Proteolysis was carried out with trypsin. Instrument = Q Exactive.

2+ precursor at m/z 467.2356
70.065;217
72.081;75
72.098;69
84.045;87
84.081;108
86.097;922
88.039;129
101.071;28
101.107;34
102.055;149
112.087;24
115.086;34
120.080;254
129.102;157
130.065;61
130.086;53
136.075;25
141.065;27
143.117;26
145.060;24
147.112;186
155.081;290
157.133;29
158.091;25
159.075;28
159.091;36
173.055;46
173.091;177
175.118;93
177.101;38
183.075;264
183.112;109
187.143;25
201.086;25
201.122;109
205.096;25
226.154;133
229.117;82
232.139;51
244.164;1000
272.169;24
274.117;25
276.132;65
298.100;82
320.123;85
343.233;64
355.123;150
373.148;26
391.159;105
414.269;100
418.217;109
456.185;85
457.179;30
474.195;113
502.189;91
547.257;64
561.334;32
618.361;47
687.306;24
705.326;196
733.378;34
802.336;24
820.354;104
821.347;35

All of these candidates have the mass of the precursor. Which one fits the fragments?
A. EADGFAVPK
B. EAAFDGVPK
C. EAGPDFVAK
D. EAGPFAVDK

The answer is A, EADGFAVPK.

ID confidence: near certain, 99%
Marked peaks:
70.065	immonium P
72.081	immonium V
84.045	immonium E-H2O
84.081	immonium K-NH3
88.039	immonium D
101.107	immonium K
102.055	a1
120.080	immonium F
129.102	y1-H2O
130.086	y1-NH3
145.060	int. DG-CO
147.112	y1
173.055	int. DG
173.091	a2
177.101	int. GF-CO
183.075	b2-H2O
201.086	b2
205.096	int. GF
226.154	y2-H2O
244.164	y2
276.132	int. GFA
298.100	b3-H2O
320.123	int. DGF
343.233	y3
355.123	b4-H2O
391.159	int. ADGF
414.269	y4
502.189	b5-H2O
561.334	y5
618.361	y6
733.378	y7